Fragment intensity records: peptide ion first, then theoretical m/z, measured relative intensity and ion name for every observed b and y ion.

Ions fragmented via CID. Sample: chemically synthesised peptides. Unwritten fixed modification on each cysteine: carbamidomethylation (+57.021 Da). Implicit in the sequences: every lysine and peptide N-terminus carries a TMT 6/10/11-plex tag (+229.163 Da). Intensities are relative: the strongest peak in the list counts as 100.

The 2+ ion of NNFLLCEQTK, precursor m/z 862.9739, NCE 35
(344.213, 39.99) b1
(376.276, 34.01) y1
(447.731, 2.00) y5^2
(458.256, 31.01) b2
(477.323, 23.00) y2
(504.273, 5.00) y6^2
(560.815, 10.00) y7^2
(605.382, 93.99) y3
(634.350, 4.00) y8^2
(691.371, 2.00) y9^2
(718.409, 85.99) b4
(734.425, 37.01) y4
(831.493, 100.00) b5
(894.455, 98.00) y5
(991.523, 28.00) b6
(1007.539, 85.01) y6
(1120.623, 96.00) y7
(1248.624, 20.00) b8
(1267.692, 33.01) y8
(1349.672, 23.00) b9
(1381.735, 38.99) y9

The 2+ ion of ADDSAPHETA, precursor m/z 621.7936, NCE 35
(416.234, 3.00) b2
(457.204, 3.00) y4
(462.225, 27.00) b7^2
(526.746, 100.00) b8^2
(531.261, 17.00) b3
(554.257, 16.00) y5
(577.270, 50.98) b9^2
(689.330, 33.01) b5
(712.326, 8.00) y7
(786.383, 6.00) b6
(923.442, 5.00) b7

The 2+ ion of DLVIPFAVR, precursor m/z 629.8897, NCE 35
(274.187, 2.00) y2
(345.197, 43.99) b1
(458.281, 32.01) b2
(492.293, 1.00) y4
(557.350, 60.01) b3
(589.346, 38.99) y5
(670.434, 100.00) b4
(702.430, 29.00) y6
(767.486, 2.00) b5
(801.498, 29.00) y7
(914.582, 52.98) y8
(985.592, 20.00) b7
(1084.660, 13.00) b8

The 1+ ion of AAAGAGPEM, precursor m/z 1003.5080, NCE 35
(301.207, 13.00) b1
(372.244, 34.01) b2
(376.154, 6.00) y3
(433.175, 5.00) y4
(443.282, 54.98) b3
(500.303, 66.99) b4
(504.212, 2.00) y5
(561.234, 5.00) y6
(571.340, 96.00) b5
(628.362, 87.01) b6
(632.271, 7.00) y7
(703.308, 11.00) y8
(725.414, 4.00) b7
(854.457, 100.00) b8

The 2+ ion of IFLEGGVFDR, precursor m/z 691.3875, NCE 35
(290.146, 1.00) y2
(343.254, 41.99) b1
(437.214, 4.00) y3
(446.730, 1.00) y8^2
(490.323, 32.01) b2
(536.283, 3.00) y4
(593.304, 5.00) y5
(603.407, 30.00) b3
(650.326, 85.99) y6
(732.449, 66.02) b4
(779.368, 25.00) y7
(789.471, 9.00) b5
(846.492, 33.01) b6
(892.452, 32.01) y8
(945.561, 39.99) b7
(1039.521, 100.00) y9
(1092.629, 13.00) b8
(1207.656, 77.00) b9

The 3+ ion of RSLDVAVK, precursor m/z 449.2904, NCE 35
(237.155, 1.96) b2^2
(351.211, 100.00) b4^2
(376.276, 15.69) y1
(400.745, 7.84) b5^2
(436.264, 13.72) b6^2
(437.284, 7.84) y6^2
(473.303, 1.96) b2
(475.344, 11.77) y2
(485.798, 7.84) b7^2
(546.381, 19.60) y3
(586.387, 5.88) b3
(645.450, 31.37) y4

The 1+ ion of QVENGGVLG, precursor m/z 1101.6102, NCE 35
(345.213, 5.00) y4
(358.229, 7.00) b1
(457.297, 10.00) b2
(586.340, 16.00) b3
(700.383, 18.01) b4
(757.404, 16.00) b5
(814.426, 33.01) b6
(913.494, 89.01) b7
(1026.578, 100.00) b8

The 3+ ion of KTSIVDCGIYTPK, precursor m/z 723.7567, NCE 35
(237.168, 2.00) y2^2
(344.742, 1.00) b2^2
(494.334, 7.00) b5^2
(551.847, 56.98) b6^2
(574.376, 21.00) y3
(587.428, 3.00) b1
(631.863, 16.00) b7^2
(641.339, 1.00) y9^2
(660.373, 100.00) b8^2
(688.476, 2.00) b2
(737.440, 50.00) y4
(775.508, 2.00) b3
(798.447, 35.01) b10^2
(848.971, 41.99) b11^2
(850.524, 17.00) y5
(888.592, 6.00) b4
(897.497, 1.00) b12^2
(907.545, 9.00) y6
(987.660, 6.00) b5
(1067.576, 14.00) y7
(1102.687, 6.00) b6
(1182.603, 4.00) y8
(1281.671, 2.00) y9
(1319.739, 3.00) b8
(1432.823, 2.00) b9

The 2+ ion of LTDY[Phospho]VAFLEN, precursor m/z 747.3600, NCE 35
(262.103, 10.00) y2
(343.254, 5.00) b1
(375.187, 32.51) y3
(444.302, 12.50) b2
(522.256, 20.01) y4
(559.329, 10.00) b3
(593.293, 30.01) y5
(692.361, 40.02) y6
(802.359, 7.50) b4
(901.427, 35.01) b5
(935.391, 15.00) y7
(972.464, 60.01) b6
(1119.532, 100.00) b7
(1151.466, 7.50) y9
(1232.617, 60.01) b8

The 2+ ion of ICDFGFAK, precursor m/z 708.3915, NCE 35
(343.254, 14.00) b1
(376.276, 15.00) y1
(447.313, 15.00) y2
(503.285, 7.00) b2
(594.381, 7.00) y3
(618.312, 100.00) b3
(651.403, 21.00) y4
(765.380, 10.00) b4
(798.471, 91.02) y5
(822.402, 8.00) b5
(913.498, 11.00) y6
(969.470, 13.00) b6
(1040.507, 11.00) b7
(1073.529, 31.01) y7

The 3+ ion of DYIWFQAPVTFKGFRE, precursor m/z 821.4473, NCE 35
(345.197, 23.00) b1
(433.258, 2.00) y5^2
(451.230, 2.00) y3
(506.793, 4.00) y6^2
(508.260, 31.01) b2
(557.316, 4.00) y7^2
(606.851, 1.00) y8^2
(621.345, 54.00) b3
(655.377, 66.99) y9^2
(690.896, 33.01) y10^2
(754.925, 13.00) y11^2
(807.424, 58.98) b4
(828.459, 4.00) y12^2
(865.509, 6.00) y5
(921.499, 47.00) y13^2
(954.492, 18.99) b5
(978.045, 26.00) b12^2
(1006.556, 2.00) b13^2
(1012.578, 10.00) y6
(1059.572, 28.00) y15^2
(1080.090, 2.00) b14^2
(1082.551, 22.00) b6
(1113.625, 9.00) y7
(1153.588, 100.00) b7
(1212.694, 3.00) y8
(1309.747, 39.99) y9
(1380.784, 9.00) y10
(1508.842, 4.00) y11
(1655.911, 3.00) y12

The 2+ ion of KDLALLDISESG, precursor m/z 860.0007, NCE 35
(556.876, 12.00) b6^2
(587.428, 2.00) b1
(614.389, 100.00) b7^2
(670.931, 31.01) b8^2
(702.455, 10.00) b2
(714.447, 18.99) b9^2
(778.969, 20.00) b10^2
(815.539, 5.00) b3
(822.485, 23.00) b11^2
(886.576, 5.00) b4
(999.660, 6.00) b5
(1017.546, 1.00) y10
(1112.744, 5.00) b6
(1227.771, 4.00) b7
(1340.855, 3.00) b8